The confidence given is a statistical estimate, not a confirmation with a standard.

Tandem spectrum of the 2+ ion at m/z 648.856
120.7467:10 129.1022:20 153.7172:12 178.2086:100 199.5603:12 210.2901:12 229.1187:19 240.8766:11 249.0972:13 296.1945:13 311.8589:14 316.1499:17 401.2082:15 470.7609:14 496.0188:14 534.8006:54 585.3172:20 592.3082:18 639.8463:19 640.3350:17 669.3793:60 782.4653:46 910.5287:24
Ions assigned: 669.38 = y5, 534.80 = y9^2, 782.47 = y6, 910.53 = y7, 129.10 = y1-18, 229.12 = b2, 639.85 = p-18^2, 592.31 = y10^2, 316.15 = b3
Assignment: LDSAQITQHRK - 99%
Modified residues: none | Intensity explained: 50% | Backbone bonds with an ion: 6 of 10 | Order not fixed by the main ion series: T7-K11

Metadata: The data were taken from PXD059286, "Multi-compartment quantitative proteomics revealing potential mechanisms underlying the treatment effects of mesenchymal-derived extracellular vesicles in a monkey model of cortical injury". Taxon: Macaca mulatta. Recorded for this sample: material: depleted plasma; health: cortical injury of primary motor cortex; time: 14 days after injury (before second infusion). Digestion: trypsin. Instrument: Orbitrap Fusion Lumos; fragmentation: HCD.